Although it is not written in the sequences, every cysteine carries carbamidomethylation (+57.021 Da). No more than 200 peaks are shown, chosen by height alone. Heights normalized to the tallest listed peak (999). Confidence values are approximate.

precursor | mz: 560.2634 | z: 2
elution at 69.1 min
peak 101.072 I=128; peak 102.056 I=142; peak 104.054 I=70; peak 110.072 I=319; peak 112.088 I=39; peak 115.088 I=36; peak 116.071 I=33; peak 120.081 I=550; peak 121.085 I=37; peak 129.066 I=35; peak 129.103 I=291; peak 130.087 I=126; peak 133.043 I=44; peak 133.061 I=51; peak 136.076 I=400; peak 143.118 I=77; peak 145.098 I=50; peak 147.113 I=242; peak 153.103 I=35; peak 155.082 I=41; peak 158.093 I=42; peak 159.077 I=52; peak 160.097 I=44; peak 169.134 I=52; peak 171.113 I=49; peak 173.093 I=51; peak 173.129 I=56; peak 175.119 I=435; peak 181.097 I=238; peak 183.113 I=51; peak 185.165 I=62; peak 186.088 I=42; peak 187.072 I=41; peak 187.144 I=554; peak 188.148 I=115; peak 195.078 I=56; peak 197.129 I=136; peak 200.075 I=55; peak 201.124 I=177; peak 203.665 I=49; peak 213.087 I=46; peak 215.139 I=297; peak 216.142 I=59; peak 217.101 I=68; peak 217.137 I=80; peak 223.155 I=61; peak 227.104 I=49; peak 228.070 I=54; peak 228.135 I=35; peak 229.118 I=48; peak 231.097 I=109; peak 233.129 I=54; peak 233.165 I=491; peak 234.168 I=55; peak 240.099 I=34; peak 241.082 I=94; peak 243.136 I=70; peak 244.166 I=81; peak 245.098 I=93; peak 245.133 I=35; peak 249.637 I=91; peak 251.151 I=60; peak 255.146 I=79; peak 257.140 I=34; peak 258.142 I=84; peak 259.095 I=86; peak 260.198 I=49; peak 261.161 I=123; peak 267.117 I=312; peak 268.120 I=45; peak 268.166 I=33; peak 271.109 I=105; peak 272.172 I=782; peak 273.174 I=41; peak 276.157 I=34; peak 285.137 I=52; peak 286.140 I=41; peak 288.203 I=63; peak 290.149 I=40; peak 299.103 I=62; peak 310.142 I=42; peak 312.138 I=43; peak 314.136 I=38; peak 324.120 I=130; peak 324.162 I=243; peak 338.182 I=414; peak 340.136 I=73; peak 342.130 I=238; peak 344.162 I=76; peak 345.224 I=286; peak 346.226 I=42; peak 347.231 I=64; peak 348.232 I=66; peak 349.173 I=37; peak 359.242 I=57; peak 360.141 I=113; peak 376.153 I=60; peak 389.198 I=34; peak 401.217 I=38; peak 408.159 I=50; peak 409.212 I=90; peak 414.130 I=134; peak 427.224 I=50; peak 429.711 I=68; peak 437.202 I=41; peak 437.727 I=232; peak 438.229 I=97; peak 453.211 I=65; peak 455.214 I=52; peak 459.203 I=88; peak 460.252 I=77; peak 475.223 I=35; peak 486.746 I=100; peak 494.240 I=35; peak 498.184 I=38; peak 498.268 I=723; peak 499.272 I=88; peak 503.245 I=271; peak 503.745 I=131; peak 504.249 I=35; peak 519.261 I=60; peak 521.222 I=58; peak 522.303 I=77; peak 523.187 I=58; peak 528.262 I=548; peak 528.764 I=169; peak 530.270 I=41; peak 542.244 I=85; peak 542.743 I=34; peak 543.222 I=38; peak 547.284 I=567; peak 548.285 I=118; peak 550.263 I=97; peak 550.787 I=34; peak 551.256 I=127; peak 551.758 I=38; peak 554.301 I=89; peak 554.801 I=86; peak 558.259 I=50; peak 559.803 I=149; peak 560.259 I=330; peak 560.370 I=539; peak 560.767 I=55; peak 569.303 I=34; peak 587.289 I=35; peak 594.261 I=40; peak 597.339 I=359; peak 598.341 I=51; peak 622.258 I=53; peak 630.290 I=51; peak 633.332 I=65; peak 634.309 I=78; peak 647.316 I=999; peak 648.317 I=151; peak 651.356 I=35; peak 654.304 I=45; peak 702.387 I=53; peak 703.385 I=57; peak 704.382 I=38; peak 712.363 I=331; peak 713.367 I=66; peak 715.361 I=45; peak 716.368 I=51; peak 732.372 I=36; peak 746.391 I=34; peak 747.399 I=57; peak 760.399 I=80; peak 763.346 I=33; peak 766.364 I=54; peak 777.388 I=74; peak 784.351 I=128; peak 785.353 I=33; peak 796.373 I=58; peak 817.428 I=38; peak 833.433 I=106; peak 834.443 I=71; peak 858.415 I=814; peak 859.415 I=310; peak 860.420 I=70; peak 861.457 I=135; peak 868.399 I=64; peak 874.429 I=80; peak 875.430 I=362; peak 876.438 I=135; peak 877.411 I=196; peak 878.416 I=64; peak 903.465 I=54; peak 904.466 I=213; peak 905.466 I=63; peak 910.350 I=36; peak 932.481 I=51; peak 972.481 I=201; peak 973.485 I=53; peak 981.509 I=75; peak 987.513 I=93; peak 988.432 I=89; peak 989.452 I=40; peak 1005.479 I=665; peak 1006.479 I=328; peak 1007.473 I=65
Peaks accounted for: y2 = 272.172; y4 = 498.268; p-CH4SO^2 = 528.262; y1 = 175.119; imm. Y = 136.076; y7 = 875.430; y5 = 597.339; y6 = 712.363; p^2 = 560.259; b2-CH4SO = 181.097; y8 = 972.481; p-CH4SO^2 isotope = 528.764; imm. E = 102.056; y7 isotope = 876.438; b7-CH4SO = 784.351; p-H2O^2 = 551.256; y8^2 = 486.746; b2 = 245.098; y4^2 = 249.637; y4 isotope = 499.272; y2-NH3 = 255.146; b3-CH4SO = 344.162; imm. M = 104.054; a2 = 217.101; y6 isotope = 713.367; internal-PYD = 376.153; b4 = 523.187; b5 = 622.258; y8 isotope = 973.485; y5 isotope = 598.341; b5-CH4SO = 558.259; b3 = 408.159; y1-NH3 = 158.093; y2 isotope = 273.174; a5 = 594.261; imm. R-NH3 = 112.088; p-H2O^2 isotope = 551.758; y3 = 401.217; internal-PYDV = 475.223; b7-CH4SO isotope = 785.353
Best candidate: M(+15.99)PYDVPEPR
Confidence in the match: near certain
Molecular formula: C49H74N12O16S
Precursor error: +5.0 ppm
Intensity explained: 27%
Protein: Titin (TTN, Q8WZ42)
Protein's organism: Homo sapiens
Neutral mass: 1118.512 Da
Order not fixed by the main ion series: none

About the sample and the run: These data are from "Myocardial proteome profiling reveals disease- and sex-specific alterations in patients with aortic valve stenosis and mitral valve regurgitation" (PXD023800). organism=Homo sapiens. SDS lysis, bead homogenisation, SP3 clean-up, trypsin/LysC digestion, StageTips; pooled peptide reference; nanoLC C18 200-min gradient; Q Exactive HF-X Top20 DDA (reference) or Orbitrap Fusion (individual samples); label-free. Recorded for this sample: run type: pooled QC; method: Q Exactive HF-X, label-free data-dependent acquisition, unfractionated. The proteins had been digested by trypsin. Ions fragmented via HCD.